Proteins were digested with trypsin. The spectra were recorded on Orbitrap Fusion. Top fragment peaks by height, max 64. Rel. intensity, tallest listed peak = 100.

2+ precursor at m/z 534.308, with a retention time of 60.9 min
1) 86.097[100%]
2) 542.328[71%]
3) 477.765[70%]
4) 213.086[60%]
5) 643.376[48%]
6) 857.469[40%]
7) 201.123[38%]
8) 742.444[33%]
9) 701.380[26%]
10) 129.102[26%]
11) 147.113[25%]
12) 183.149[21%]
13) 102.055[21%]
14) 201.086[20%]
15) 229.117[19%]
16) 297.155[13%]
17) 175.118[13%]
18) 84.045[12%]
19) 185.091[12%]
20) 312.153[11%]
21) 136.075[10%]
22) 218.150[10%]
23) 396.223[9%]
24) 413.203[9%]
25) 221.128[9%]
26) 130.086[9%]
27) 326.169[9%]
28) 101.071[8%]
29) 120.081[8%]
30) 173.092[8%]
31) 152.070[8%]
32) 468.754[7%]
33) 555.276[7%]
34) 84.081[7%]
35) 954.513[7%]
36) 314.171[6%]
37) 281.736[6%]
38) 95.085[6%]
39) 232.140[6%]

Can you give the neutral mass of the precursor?
1066.601 Da, calculated as (m/z − 1.00728) × 2.

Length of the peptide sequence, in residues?
Its length is 10 residues.

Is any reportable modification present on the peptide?
No reportable modification.

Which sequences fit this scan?
LPDVTPAQVK, probability 99%

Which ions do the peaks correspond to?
{"84.045": "Imm-Q-NH3", "84.081": "Imm-K-NH3", "86.097": "Imm-L/I", "101.071": "Imm-Q", "129.102": "y1-H2O", "130.086": "y1-NH3", "147.113": "y1", "183.149": "a2", "185.091": "internal PD-CO", "201.123": "internal VT", "213.086": "internal PD", "297.155": "internal PAQ", "312.153": "internal PDV", "326.169": "b3", "396.223": "internal PAQV", "413.203": "internal PDVT", "477.765": "y9²⁺", "542.328": "y5", "643.376": "y6", "742.444": "y7", "857.469": "y8"}

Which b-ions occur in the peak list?
b3.

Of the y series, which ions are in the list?
y1, y5, y6, y7, y8 and y9.

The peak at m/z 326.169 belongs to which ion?
For m/z 326.169, the assignment is b3: the first 3 residues (LPD), charge 1+.